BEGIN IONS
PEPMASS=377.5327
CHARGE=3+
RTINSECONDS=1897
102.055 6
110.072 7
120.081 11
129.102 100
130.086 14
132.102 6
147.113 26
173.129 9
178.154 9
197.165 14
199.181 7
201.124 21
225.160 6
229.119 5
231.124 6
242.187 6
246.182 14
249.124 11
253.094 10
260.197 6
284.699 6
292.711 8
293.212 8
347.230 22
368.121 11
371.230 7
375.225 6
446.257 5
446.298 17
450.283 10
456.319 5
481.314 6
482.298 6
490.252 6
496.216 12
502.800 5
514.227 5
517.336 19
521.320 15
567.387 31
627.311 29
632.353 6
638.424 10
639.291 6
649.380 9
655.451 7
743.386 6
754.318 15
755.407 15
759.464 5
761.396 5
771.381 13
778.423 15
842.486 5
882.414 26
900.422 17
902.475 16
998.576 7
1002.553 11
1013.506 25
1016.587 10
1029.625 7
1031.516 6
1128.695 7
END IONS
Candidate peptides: {"VEFKHDDKL": 0.99}
Modifications: none
Backbone bonds with an ion: 8 of 8
Protein match: Protein transport protein Sec24D (SEC24D, O94855)
Protein's organism: Homo sapiens
Measured neutral mass: 1129.576 Da
Assigned peaks: 132.102: y1; 260.197: y2; 375.225: y3; 490.252: y4; 627.311: y5; 755.407: y6; 902.475: y7; 1031.516: y8; 229.119: b2; 1013.506: y8-H2O; 201.124: a2; 368.121: int HDD; 496.216: int KHDD; 102.055: immonium E; 110.072: immonium H; 120.081: immonium F
Probable second peptide in the scan: KIKEIAVTVK [z=3] - 147.113: y1; 242.187: b2; 246.182: y2; 347.230: y3; 446.298: y4; 517.336: y5; 759.464: y7

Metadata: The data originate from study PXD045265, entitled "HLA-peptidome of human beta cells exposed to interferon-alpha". Sample source (organism): Homo sapiens. Sample conditions: strain: ECN90 beta-cell line; material: pancreatic beta cells; treatment: interferon-alpha; fraction: odd HPLC fractions pool. These are peptides measured without any protease digest. Measurements were performed with Q Exactive HF as the instrument.